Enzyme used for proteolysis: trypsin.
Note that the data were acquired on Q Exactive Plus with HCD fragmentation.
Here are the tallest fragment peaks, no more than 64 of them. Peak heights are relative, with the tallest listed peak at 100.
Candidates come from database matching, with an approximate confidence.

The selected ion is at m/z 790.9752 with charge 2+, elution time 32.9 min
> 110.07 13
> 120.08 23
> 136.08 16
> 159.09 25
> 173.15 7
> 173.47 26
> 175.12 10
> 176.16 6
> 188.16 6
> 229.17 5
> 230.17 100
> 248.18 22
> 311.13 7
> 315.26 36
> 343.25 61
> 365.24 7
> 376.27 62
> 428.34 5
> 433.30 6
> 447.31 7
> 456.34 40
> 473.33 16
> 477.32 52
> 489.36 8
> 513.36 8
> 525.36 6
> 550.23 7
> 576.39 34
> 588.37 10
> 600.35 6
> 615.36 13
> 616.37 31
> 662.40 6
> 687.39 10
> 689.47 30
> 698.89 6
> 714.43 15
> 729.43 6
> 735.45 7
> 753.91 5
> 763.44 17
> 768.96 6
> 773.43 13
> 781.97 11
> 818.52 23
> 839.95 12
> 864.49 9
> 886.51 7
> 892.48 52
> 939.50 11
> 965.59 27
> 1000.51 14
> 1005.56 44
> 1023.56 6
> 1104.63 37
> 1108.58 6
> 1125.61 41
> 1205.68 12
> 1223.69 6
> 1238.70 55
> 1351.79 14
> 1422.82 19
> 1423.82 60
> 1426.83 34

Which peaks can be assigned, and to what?
intact tag 230.17, y1 376.27, b1 343.25, y8 1238.70, b5 892.48, y2 477.32, b6 1005.56, y7 1125.61, b2 456.34, b7 1104.63, a1 315.26, y3 576.39, b3 616.37, y4 689.47, y6 965.59, Imm-F 120.08, y5 818.52, b4 763.44, b8 1205.68, prec-18(2+) 781.97, a3 588.37, a5 864.49, a4 735.45, int(LC[+57.0215]FE) 550.23, y7-17 1108.58, a2 428.34

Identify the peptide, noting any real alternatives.
1) [+229.1629]-ILC[+57.0215]FELVTK[+229.1629] (confidence 0.99)

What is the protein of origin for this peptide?
Chitin synthase (CTHT_0062640, G0SE66, Chaetomium thermophilum), residues 489 to 497.